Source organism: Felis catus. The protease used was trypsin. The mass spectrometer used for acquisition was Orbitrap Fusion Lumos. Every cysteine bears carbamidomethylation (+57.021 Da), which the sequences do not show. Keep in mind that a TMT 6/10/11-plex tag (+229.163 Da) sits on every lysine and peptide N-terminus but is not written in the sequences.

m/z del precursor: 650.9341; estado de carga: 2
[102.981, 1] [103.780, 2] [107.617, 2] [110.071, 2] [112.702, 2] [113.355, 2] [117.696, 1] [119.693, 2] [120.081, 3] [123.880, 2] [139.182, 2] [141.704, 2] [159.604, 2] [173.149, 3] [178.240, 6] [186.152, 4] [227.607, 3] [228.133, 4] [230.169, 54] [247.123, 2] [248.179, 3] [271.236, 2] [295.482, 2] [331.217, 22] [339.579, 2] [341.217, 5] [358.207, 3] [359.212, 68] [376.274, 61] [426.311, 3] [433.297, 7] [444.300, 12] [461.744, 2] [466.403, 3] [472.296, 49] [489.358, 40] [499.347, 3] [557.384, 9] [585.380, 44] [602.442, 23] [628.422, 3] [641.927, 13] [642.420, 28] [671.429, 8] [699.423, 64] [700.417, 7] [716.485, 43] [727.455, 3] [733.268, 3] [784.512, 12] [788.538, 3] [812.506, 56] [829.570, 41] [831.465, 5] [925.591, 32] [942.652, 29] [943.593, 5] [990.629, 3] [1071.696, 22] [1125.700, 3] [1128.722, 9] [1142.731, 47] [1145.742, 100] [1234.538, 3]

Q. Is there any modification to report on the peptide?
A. No, none to report.

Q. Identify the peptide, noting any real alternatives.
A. ELLNIIK - secure, 98%

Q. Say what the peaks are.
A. 228.133 int. LN | 230.169 whole tag | 331.217 a1 | 341.217 int. LLN | 359.212 b1 | 376.274 y1 | 444.300 a2 | 472.296 b2 | 489.358 y2 | 557.384 a3 | 585.380 b3 | 602.442 y3 | 641.927 prec-H2O++ | 642.420 prec-NH3++ | 671.429 a4 | 699.423 b4 | 716.485 y4 | 784.512 a5 | 812.506 b5 | 829.570 y5 | 925.591 b6 | 942.652 y6

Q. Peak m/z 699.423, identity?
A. The ion observed at m/z 699.423 is b4. It represents the first 4 residues (ELLN), charge 1+.